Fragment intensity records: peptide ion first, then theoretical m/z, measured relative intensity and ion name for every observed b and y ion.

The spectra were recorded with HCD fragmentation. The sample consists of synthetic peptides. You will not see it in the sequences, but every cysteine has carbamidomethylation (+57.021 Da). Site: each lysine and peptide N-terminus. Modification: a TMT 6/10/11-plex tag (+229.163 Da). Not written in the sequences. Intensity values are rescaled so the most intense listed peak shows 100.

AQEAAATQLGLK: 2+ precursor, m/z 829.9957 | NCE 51
301.207	83	b1
376.276	28	y1
429.266	67	b2
489.360	7	y2
546.381	11	y3
558.308	100	b3
629.346	68	b4
659.465	4	y4
700.383	42	b5
771.420	16	b6
872.468	4	b7
1000.526	1	b8

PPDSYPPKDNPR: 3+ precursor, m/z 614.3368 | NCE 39
175.119	54	y1
272.172	32	y2
327.223	4	b1
386.215	100	y3
478.280	6	y6²⁺
501.242	6	y4
526.806	66	y7²⁺
539.303	79	b3
626.335	44	b4
651.854	60	y9²⁺
670.884	6	b8²⁺
728.398	60	b9²⁺
757.894	29	y11²⁺
785.419	16	b10²⁺
789.398	33	b5
833.946	13	b11²⁺
955.552	13	y6
1052.605	32	y7
1302.700	5	y9
1417.727	3	y10
1514.780	9	y11

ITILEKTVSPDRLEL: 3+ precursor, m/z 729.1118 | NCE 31
530.330	100	y4
678.947	100	b8²⁺
722.463	100	b9²⁺
828.503	100	b11²⁺

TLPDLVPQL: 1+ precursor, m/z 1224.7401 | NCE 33
260.160	2	y2
331.218	26	b1
357.213	27	y3
444.302	64	b2
456.282	2	y4
541.355	1	b3
656.382	95	b4
769.466	100	b5
781.445	2	y7
868.534	95	b6
965.587	1	b7
1093.646	2	b8

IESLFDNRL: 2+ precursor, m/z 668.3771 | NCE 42
132.102	1	y1
288.203	6	y2
343.254	24	b1
402.246	100	y3
472.297	27	b2
517.273	2	y4
559.329	35	b3
602.830	5	b8²⁺
664.341	4	y5
672.413	32	b4
777.425	2	y6
819.481	9	b5
864.457	8	y7
934.508	29	b6
993.500	9	y8
1048.551	5	b7

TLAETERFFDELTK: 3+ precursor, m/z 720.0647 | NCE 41
331.218	25	b1
376.276	46	y1
444.302	16	b2
477.323	33	y2
515.339	20	b3
515.790	8	b7²⁺
590.407	20	y3
642.861	8	y8²⁺
644.382	32	b4
662.859	2	b9²⁺
707.382	2	y9²⁺
719.450	47	y4
720.372	100	b10²⁺
745.429	18	b5
757.906	8	y10²⁺
784.893	13	b11²⁺
822.428	3	y11²⁺
834.477	17	y5
841.435	4	b12²⁺
857.946	5	y12²⁺
874.472	13	b6
891.959	3	b13²⁺
914.488	9	y13²⁺
981.545	13	y6
1128.614	9	y7
1439.737	3	b10
1568.779	2	b11

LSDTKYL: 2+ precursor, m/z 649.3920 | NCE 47
295.165	2	y2
343.254	53	b1
430.286	21	b2
502.313	5	b5²⁺
545.313	100	b3
583.845	2	b6²⁺
646.361	17	b4
652.423	12	y3
753.471	23	y4
868.498	3	y5
955.530	10	y6

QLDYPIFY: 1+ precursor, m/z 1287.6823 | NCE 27
329.150	2	y2
358.229	10	b1
471.313	12	b2
539.286	5	y4
586.340	83	b3
702.350	3	y5
749.403	100	b4
846.456	13	b5
930.461	1	y7
959.540	40	b6
1106.608	39	b7